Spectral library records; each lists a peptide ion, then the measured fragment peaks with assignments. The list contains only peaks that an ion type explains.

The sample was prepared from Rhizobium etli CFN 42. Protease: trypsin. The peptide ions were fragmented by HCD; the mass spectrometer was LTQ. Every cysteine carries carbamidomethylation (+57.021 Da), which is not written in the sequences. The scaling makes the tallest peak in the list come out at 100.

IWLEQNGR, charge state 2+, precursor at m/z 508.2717
mass=159.092;height=6 (immonium W)
mass=175.120;height=9 (y1)
mass=272.177;height=29 (a2)
mass=300.172;height=29 (b2)
mass=346.185;height=3 (y3)
mass=443.217;height=6 (y7-NH3²⁺)
mass=451.728;height=3 (y7²⁺)
mass=474.244;height=13 (y4)
mass=585.276;height=3 (y5-H2O)
mass=603.287;height=32 (y5)
mass=699.345;height=3 (y6-NH3)
mass=716.372;height=100 (y6)
mass=902.451;height=22 (y7)
Probability: 99%

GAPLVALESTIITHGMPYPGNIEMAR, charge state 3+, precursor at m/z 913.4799
mass=157.134;height=35 (internal AL-CO)
mass=175.120;height=11 (y1)
mass=183.150;height=38 (internal PL-CO)
mass=185.130;height=35 (internal AL)
mass=211.145;height=45 (internal PL)
mass=226.120;height=23 (b3)
mass=310.214;height=27 (internal PLV)
mass=311.209;height=16 (a4)
mass=339.204;height=27 (b4)
mass=381.251;height=17 (internal APLV)
mass=410.279;height=14 (a5)
mass=438.274;height=22 (b5)
mass=509.311;height=13 (b6)
mass=887.445;height=43 (y8)
mass=994.494;height=17 (y18²⁺)
mass=1050.511;height=13 (y9)
mass=1059.017;height=24 (y19²⁺)
mass=1115.559;height=29 (y20²⁺)
mass=1116.060;height=45 (y20²⁺ M+1)
mass=1147.562;height=100 (y10)
mass=1151.078;height=54 (y21²⁺)
mass=1151.579;height=87 (y21²⁺ M+1)
mass=1200.612;height=31 (y22²⁺)
mass=1278.605;height=13 (y11)
mass=1335.625;height=37 (y12)
mass=1472.686;height=17 (y13)
mass=1573.734;height=17 (y14)
Probability: 90%

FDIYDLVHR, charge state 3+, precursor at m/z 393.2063
mass=110.072;height=5 (immonium H)
mass=120.081;height=100 (immonium F)
mass=136.076;height=29 (immonium Y)
mass=156.593;height=2 (y2²⁺)
mass=175.120;height=24 (y1)
mass=201.124;height=49 (internal DI-CO)
mass=229.120;height=7 (internal DI)
mass=235.109;height=11 (a2)
mass=249.161;height=8 (internal IY-CO)
mass=251.104;height=4 (internal YD-CO)
mass=262.670;height=2 (y4²⁺)
mass=263.104;height=7 (b2)
mass=277.157;height=1 (internal IY)
mass=279.099;height=8 (internal YD)
mass=295.153;height=5 (y2-NH3)
mass=312.180;height=19 (y2)
mass=376.191;height=1 (b3)
mass=401.716;height=6 (y6²⁺)
mass=411.248;height=18 (y3)
mass=507.211;height=3 (internal DIYD)
mass=524.333;height=29 (y4)
mass=622.332;height=3 (y5-NH3)
mass=639.360;height=36 (y5)
mass=785.399;height=2 (y6-NH3)
mass=802.424;height=39 (y6)
Probability: 99%